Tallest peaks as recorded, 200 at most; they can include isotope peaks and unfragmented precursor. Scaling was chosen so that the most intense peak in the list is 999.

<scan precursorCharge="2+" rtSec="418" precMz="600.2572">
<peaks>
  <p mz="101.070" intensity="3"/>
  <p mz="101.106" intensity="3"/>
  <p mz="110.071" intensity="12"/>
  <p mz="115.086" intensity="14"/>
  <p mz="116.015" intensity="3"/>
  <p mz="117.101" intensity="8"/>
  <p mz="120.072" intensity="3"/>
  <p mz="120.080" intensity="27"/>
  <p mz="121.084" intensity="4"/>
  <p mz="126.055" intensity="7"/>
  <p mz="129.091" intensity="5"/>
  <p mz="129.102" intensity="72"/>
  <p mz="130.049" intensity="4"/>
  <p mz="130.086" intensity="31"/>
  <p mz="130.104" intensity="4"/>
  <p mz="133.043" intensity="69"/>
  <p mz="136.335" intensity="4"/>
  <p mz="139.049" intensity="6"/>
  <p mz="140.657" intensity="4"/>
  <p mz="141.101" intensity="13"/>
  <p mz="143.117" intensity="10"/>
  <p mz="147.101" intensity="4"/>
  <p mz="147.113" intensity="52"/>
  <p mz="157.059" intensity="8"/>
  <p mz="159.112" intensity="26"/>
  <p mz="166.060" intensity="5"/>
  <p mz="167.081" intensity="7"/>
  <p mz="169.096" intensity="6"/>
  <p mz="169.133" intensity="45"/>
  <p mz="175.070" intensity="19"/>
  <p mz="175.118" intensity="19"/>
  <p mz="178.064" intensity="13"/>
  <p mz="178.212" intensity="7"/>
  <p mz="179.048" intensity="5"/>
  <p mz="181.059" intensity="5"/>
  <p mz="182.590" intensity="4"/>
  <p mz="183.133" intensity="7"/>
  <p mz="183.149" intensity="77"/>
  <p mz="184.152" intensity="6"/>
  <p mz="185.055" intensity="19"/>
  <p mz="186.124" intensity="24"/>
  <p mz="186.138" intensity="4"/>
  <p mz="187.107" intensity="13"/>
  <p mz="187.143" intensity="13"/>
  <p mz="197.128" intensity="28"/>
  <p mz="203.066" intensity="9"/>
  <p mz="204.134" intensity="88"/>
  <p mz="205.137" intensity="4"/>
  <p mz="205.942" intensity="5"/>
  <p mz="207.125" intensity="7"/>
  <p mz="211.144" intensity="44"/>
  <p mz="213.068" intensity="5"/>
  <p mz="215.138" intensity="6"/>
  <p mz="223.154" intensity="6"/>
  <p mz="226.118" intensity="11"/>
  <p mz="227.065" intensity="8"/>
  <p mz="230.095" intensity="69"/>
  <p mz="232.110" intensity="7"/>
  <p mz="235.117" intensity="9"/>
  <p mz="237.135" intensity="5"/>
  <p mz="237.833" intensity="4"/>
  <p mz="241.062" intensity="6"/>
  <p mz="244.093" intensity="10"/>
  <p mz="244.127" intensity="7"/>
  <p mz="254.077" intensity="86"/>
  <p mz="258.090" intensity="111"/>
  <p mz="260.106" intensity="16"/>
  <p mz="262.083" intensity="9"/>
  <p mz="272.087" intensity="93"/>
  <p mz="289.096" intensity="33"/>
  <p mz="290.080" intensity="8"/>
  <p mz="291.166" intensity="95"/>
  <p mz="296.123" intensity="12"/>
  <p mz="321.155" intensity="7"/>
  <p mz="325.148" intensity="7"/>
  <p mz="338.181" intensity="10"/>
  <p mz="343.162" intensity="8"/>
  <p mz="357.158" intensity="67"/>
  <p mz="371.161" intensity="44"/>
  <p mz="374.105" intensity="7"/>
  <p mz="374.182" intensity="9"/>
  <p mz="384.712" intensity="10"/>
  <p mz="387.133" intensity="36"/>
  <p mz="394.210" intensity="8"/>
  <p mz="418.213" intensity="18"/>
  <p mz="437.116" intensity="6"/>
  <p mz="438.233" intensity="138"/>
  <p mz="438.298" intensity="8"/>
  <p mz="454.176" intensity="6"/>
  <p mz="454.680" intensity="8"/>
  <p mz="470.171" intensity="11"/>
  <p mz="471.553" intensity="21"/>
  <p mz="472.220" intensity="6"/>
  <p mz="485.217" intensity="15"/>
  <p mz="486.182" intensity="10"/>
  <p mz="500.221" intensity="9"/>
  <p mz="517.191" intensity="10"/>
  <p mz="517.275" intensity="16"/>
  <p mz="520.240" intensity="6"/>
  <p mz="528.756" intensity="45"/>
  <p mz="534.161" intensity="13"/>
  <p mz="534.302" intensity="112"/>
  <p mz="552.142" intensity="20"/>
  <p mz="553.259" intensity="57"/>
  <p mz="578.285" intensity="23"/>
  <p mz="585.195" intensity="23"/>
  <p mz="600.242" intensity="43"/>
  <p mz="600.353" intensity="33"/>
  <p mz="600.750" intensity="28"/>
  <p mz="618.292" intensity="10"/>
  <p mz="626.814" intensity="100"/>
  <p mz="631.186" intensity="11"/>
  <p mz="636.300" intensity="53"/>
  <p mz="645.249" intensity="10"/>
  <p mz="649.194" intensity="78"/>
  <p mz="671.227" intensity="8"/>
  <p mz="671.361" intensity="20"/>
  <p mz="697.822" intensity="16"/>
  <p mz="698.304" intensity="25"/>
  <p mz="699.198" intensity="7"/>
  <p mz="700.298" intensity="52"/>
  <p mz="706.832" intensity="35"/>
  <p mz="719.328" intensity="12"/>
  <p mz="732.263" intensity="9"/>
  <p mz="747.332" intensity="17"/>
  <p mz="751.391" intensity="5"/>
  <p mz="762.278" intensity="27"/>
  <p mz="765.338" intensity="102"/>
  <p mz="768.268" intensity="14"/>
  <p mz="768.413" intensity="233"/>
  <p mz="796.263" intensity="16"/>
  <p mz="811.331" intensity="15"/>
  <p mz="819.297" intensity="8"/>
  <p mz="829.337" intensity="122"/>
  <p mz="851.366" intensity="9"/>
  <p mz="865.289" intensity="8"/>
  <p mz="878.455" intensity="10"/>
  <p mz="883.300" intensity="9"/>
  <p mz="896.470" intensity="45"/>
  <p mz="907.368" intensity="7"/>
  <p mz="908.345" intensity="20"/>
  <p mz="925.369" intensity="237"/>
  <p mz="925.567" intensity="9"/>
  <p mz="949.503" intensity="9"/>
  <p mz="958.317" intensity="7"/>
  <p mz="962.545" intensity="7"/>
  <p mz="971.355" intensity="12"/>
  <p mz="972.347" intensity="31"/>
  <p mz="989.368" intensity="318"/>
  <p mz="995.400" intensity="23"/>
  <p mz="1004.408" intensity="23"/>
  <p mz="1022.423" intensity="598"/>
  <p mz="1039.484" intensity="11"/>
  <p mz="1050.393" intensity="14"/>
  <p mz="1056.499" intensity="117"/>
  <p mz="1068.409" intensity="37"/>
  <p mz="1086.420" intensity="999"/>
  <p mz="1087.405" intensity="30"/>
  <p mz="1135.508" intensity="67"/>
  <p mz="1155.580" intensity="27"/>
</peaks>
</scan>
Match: LPC[Carbamidomethyl]EM[Oxidation]DFSGK (0.99)
Formula: C50H78N12O18S2
Theoretical neutral mass: 1198.4998 Da
Mass error: +0.0 ppm
Matched intensity: 62%
Cleavages seen: 9 of 9
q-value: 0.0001
Stretches of unproven order: none
Labelled peaks: 101.106 immonium K, 120.080 immonium F, 121.084 immonium F 13C, 129.102 y1-H2O, 130.086 y1-NH3, 130.104 y1-H2O 13C, 133.043 immonium C(cam), 147.113 y1, 183.149 a2, 184.152 a2 13C, 186.124 y2-H2O, 187.107 y2-NH3, 204.134 y2, 205.137 y2 13C, 211.144 b2, 230.095 int. PC[Carbamidomethyl]-CO, 258.090 int. PC[Carbamidomethyl], 262.083 int. C[Carbamidomethyl]E-CO, 290.080 int. C[Carbamidomethyl]E, 291.166 y3, 387.133 int. PC[Carbamidomethyl]E, 437.116 int. C[Carbamidomethyl]EM[Oxidation], 438.233 y4, 472.220 a4, 486.182 y8-H2O^2, 500.221 b4, 552.142 int. C[Carbamidomethyl]EM[Oxidation]D, 553.259 y5, 636.300 y6-CH4SO, 649.194 int. PC[Carbamidomethyl]EM[Oxidation]D, 700.298 y6, 762.278 b6, 765.338 y7-CH4SO, 796.263 int. PC[Carbamidomethyl]EM[Oxidation]DF, 811.331 y7-H2O, 829.337 y7, 925.369 y8-CH4SO, 971.355 y8-H2O, 972.347 y8-NH3, 989.368 y8, 1022.423 y9-CH4SO, 1068.409 y9-H2O, 1086.420 y9
Likely interfering peptide: DSSVC[Carbamidomethyl]PVC[Carbamidomethyl]QPHPVYR [z=3] - 175.118 y1, 203.066 b2, 338.181 y2, 534.302 y4, 671.361 y5, 768.413 y6, 896.470 y7, 1056.499 y8

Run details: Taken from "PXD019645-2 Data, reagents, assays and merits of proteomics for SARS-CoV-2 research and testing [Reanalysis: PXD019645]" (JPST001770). Digestion of the proteins employed trypsin. The instrument used was Orbitrap Fusion Lumos.